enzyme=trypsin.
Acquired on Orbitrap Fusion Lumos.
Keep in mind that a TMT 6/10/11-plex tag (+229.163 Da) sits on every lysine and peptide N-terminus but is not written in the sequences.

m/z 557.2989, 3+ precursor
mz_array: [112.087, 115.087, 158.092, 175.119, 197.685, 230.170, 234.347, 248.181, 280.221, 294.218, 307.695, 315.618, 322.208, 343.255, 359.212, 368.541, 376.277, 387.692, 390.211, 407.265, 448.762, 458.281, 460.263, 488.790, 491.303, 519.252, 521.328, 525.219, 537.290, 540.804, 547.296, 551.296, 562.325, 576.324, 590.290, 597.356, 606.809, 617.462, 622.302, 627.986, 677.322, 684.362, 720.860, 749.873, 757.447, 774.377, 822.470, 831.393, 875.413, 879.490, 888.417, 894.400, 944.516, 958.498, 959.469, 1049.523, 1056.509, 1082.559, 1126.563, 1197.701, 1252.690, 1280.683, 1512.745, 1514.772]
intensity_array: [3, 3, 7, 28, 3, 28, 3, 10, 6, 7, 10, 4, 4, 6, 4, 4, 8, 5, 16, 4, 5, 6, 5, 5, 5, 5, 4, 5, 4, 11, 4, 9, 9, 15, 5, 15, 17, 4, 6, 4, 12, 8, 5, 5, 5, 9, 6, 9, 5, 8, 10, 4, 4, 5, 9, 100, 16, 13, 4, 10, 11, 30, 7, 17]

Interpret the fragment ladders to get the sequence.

Taking the precursor at m/z 557.2989 with its charge of 3+, we get a neutral mass of 1668.875 Da.

y series read C-terminus first; origin at water plus a proton (19.018):
y1 175.119: +156.101 = R
y3 390.211: +215.092 = a gap (could be N + T, or Q + S, in either order)
y4 519.252: +129.041 = E
y5 590.290: +71.038 = A
y6 677.322: +87.032 = S
y7 774.377: +97.055 = P
y8 831.393: +57.016 = G
y9 888.417: +57.024 = G
y11 1056.509: +168.092 = a gap (could be A + P, in either order)
From the final y ion to the full peptide (MH+): 613.37 = a gap of unknown composition

From the N-terminus, the b series, with one proton (1.007) as its origin:
b1 343.255: +342.248 = L/I with the terminal +229.16
b2 458.281: +115.026 = D
b 1280.683: +822.402 = a gap of unknown composition
(MH+ - H2O) less the final b ion: 371.19 = a gap of unknown composition

b 458.281 plus y 1056.509 differs from the neutral mass plus two protons by 156.10 = R

These steps get as far as LDR[168.092 Da]GGPSAE[215.092 Da]R, leaving the gaps open. Leu and Ile weigh the same, so both are written L.

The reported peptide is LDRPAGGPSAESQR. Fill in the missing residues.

PA weighs 168.090, for the gap of 168.092.
SQ weighs 215.091, for the gap of 215.092.
The peptide's calculated mass is 1668.875 Da.

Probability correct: 99%
Peaks accounted for: 112.09 immonium R-NH3, 158.09 y1-NH3, 175.12 y1, 230.17 cleaved tag, 307.70 b3++, 343.26 b1, 387.69 y7++, 390.21 y3, 448.76 b7++, 458.28 b2, 519.25 y4, 540.80 b9++, 551.30 precursor-H2O+++, 576.32 b10++, 590.29 y5, 597.36 b3-NH3, 606.81 y12++, 677.32 y6, 684.36 b12++, 774.38 y7, 822.47 b6-NH3, 831.39 y8, 879.49 b7-NH3, 888.42 y9, 1056.51 y11, 1252.69 a11, 1280.68 b11